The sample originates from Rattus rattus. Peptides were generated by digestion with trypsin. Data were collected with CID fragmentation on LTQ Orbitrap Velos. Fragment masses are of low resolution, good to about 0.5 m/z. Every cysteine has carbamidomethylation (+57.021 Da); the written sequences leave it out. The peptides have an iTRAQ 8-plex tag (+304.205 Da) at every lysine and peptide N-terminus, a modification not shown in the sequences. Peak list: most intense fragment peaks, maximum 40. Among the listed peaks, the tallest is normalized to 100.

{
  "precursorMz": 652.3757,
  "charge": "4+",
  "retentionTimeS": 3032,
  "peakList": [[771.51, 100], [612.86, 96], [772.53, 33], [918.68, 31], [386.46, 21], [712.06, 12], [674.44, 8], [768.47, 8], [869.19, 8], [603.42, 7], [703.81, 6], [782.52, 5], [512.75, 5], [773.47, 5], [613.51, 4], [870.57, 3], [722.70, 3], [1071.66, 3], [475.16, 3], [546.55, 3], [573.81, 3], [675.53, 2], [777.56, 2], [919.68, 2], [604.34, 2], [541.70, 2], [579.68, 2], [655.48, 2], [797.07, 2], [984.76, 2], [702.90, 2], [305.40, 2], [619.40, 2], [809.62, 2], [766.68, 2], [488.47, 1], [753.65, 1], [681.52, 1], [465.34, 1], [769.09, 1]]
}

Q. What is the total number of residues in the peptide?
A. The peptide is 18 residues long.

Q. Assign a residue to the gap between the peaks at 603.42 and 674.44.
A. The residue mass of alanine (A) is 71.04, which matches the gap of 71.02.

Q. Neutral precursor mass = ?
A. 2605.474 Da = 4 × (m/z − 1.00728).

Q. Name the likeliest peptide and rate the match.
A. LQSEDKIISNVPADSLIR
Certainty: 99%

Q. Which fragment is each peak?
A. y7++ 386.46, b2 546.55, y5 603.42, y5 M+1 604.34, y6 674.44, y6 M+1 675.53, b7++ 712.06, b8++ 768.47, y7 771.51, y7 M+1 772.53, b10++ 869.19, y8 870.57, b11++ 918.68, y10 1071.66